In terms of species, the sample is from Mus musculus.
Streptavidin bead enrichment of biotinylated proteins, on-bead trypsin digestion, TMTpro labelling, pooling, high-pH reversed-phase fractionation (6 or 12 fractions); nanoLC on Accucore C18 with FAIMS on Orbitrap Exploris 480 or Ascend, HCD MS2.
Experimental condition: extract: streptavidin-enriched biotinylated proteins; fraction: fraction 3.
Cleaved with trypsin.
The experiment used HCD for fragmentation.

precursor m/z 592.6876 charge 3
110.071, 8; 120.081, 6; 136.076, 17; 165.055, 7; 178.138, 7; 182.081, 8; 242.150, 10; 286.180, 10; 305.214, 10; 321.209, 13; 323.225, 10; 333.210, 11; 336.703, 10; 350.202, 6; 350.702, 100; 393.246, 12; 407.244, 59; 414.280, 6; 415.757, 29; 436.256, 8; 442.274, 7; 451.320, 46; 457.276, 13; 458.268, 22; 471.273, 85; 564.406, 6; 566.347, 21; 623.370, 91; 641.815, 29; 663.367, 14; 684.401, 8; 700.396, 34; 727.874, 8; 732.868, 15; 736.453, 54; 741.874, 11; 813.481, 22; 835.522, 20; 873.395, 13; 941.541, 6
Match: [+304.2071]-H[+15.9949]IEIQVLGDK[+304.2071]
Reliability: 0.75
Neutral mass: 1775.041 Da
Fragment ions:
110.071, 8 "imm(H)"; 120.081, 6 "none"; 136.076, 17 "none"; 165.055, 7 "none"; 178.138, 7 "none"; 182.081, 8 "none"; 242.150, 10 "internal-IQ"; 286.180, 10 "b2++"; 305.214, 10 "cleaved tag"; 321.209, 13 "none"; 323.225, 10 "none"; 333.210, 11 "none"; 336.703, 10 "none"; 350.202, 6 "none"; 350.702, 100 "b3++"; 393.246, 12 "none"; 407.244, 59 "b4++"; 414.280, 6 "none"; 415.757, 29 "none"; 436.256, 8 "none"; 442.274, 7 "none"; 451.320, 46 "y1"; 457.276, 13 "none"; 458.268, 22 "b1"; 471.273, 85 "b5++"; 564.406, 6 "none"; 566.347, 21 "y2"; 623.370, 91 "y3"; 641.815, 29 "none"; 663.367, 14 "none"; 684.401, 8 "none"; 700.396, 34 "b3"; 727.874, 8 "none"; 732.868, 15 "none"; 736.453, 54 "y4"; 741.874, 11 "none"; 813.481, 22 "b4"; 835.522, 20 "y5"; 873.395, 13 "none"; 941.541, 6 "b5"